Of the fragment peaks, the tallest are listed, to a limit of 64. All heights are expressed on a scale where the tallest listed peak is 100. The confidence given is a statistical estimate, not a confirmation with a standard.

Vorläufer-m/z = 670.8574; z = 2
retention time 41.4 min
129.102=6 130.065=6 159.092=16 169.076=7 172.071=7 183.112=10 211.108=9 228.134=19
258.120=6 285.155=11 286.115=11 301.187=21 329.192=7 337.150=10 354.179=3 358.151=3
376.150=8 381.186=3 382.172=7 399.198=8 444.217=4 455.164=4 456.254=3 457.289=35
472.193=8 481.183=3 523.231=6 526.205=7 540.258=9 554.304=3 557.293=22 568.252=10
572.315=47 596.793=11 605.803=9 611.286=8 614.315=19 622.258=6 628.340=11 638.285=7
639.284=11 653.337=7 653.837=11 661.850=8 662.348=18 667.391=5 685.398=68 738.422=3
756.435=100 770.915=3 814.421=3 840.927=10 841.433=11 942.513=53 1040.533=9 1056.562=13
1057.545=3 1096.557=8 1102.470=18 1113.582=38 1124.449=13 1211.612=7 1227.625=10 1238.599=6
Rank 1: INGNWAIDRPGK
Conf.: 99%
Also possible: none
Share of listed intensity explained: 73%
Protein's organism: Homo sapiens
Observed mass: 1339.700 Da
Fragment matches: 129.102 (y1-H2O), 159.092 (imm. W), 172.071 (internal NG), 211.108 (b2-NH3), 228.134 (b2), 285.155 (b3), 286.115 (internal NGN), 301.187 (y3), 358.151 (internal GNW), 381.186 (b4-H2O), 382.172 (b4-NH3), 399.198 (b4), 456.254 (internal AIDR), 457.289 (y4), 472.193 (internal NGNW), 554.304 (y5-H2O), 557.293 (y10++), 568.252 (b5-NH3), 572.315 (y5), 605.803 (y11-NH3++), 614.315 (y11++), 639.284 (b6-NH3), 661.850 (precursor-H2O++), 662.348 (precursor-NH3++), 667.391 (y6-H2O), 685.398 (y6), 738.422 (y7-H2O), 756.435 (y7), 942.513 (y8), 1040.533 (b9), 1056.562 (y9), 1096.557 (y10-NH3), 1113.582 (y10), 1227.625 (y11)

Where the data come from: Species: Homo sapiens. Tandem mass spectra were obtained by HCD.